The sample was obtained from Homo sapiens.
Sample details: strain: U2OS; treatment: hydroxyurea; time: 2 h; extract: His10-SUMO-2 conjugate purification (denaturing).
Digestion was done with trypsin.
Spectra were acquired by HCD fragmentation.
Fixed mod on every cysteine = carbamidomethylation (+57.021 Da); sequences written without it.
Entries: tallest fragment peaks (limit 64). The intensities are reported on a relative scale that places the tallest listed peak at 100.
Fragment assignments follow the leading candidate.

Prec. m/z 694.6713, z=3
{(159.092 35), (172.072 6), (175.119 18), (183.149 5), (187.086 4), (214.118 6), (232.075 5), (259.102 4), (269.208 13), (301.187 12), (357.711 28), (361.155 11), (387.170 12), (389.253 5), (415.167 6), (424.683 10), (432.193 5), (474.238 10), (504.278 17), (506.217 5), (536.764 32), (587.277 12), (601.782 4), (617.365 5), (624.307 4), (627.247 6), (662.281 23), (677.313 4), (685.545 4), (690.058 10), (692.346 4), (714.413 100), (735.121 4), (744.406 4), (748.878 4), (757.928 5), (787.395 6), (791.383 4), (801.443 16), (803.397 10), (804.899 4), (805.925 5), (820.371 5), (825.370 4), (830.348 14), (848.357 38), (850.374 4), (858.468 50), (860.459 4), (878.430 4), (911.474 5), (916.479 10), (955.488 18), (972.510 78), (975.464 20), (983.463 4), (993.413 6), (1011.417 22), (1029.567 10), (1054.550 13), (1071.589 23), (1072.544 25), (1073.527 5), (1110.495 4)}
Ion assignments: y1 +R = 175.119, y3 +TL = 389.253, y4 +D = 504.278, y5 +I = 617.365, y6 +P = 714.413, y6^2 = 357.711, y7 +S = 801.443, y8 +G = 858.468, y9 +N = 972.510, y10 +V = 1071.589, b4 = 432.193, b6 +TE = 662.281, b7 +W = 848.357, b8 +Y = 1011.417, b9 +V = 1110.495, y9-NH3 = 955.488, y10-NH3 = 1054.550, b4-NH3 = 415.167, b7-H2O = 830.348, b8-H2O = 993.413, a7 = 820.371, internal NG = 172.072, internal VN = 214.118, internal NGS = 259.102, imm W = 159.092
Possible sequences:
* QM[+15.9949]GVTEWYVNGSPIDTLR | near certain, 99%
Elemental formula: C91H140N24O30S; From protein: Protein Wiz (WIZ, O95785); Residues: 1068-1085; Neutral mass: 2080.992 Da; Residues the ladder does not order: Q1-V4, T5-E6, T16-L17